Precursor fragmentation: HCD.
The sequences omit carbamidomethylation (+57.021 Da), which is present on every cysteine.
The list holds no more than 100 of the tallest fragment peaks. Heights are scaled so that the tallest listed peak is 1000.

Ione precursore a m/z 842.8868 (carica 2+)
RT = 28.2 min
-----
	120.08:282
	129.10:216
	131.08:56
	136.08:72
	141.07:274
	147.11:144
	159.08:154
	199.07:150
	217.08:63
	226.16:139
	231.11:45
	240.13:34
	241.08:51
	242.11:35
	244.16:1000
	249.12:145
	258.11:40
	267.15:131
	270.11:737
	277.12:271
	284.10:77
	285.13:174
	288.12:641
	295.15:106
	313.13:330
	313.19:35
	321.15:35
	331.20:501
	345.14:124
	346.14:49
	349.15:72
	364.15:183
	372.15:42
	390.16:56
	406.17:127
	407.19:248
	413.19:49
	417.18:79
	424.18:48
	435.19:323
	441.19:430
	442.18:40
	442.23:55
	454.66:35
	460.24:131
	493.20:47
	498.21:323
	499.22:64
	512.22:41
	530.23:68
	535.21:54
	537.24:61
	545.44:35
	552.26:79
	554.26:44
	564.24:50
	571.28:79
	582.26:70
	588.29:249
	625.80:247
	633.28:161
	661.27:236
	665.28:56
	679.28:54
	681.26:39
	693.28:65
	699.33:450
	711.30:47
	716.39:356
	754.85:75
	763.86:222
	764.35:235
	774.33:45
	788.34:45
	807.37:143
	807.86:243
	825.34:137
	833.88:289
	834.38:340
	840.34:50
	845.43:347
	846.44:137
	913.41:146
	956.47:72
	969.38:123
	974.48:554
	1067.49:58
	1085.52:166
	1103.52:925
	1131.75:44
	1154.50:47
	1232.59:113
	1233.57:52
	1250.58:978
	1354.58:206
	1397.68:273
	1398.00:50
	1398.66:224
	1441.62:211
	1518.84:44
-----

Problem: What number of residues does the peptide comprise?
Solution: It has 14 residues.

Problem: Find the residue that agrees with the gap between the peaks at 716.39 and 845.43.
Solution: That is a gap of 129.04, so it matches glutamate (E) (residue mass 129.04).

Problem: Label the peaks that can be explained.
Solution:
147.11 y1 +K
244.16 y2 +P
331.20 y3 +S
460.24 y4 +E
588.29 y5 +Q
716.39 y6 +K
845.43 y7 +E
974.48 y8 +E
1103.52 y9 +E
552.26 y9²⁺
1250.58 y10 +F
625.80 y10²⁺
699.33 y11²⁺ +F
763.86 y12²⁺ +E
807.37 y13²⁺ +S
159.08 b2 +AS
288.12 b3 +E
435.19 b4 +F
582.26 b5 +F
711.30 b6 +E
840.34 b7 +E
969.38 b8 +E
1354.58 b11 +KQE
1441.62 b12 +S
129.10 y1-H2O
226.16 y2-H2O
313.19 y3-H2O
442.23 y4-H2O
571.28 y5-NH3
956.47 y8-H2O
1085.52 y9-H2O
1232.59 y10-H2O
1233.57 y10-NH3
754.85 y12-H2O²⁺
141.07 b2-H2O
270.11 b3-H2O
417.18 b4-H2O
564.24 b5-H2O
693.28 b6-H2O
131.08 a2
407.19 a4
554.26 a5
833.88 parent-H2O²⁺
834.38 parent-NH3²⁺
199.07 internal-SE-H2O
217.08 internal-SE
249.12 internal-EF-CO
258.11 internal-QE
267.15 internal-FF-CO
277.12 internal-EF
295.15 internal-FF
345.14 internal-QES
346.14 internal-SEF-H2O
364.15 internal-SEF
535.21 internal-FEEE
120.08 F immonium
807.86 y13²⁺ isotope

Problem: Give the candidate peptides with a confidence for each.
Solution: ASEFFEEEKQESPK [99%]

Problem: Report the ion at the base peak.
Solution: You are looking at y2 at m/z 244.16, which corresponds to the last 2 residues (PK), charge 1+.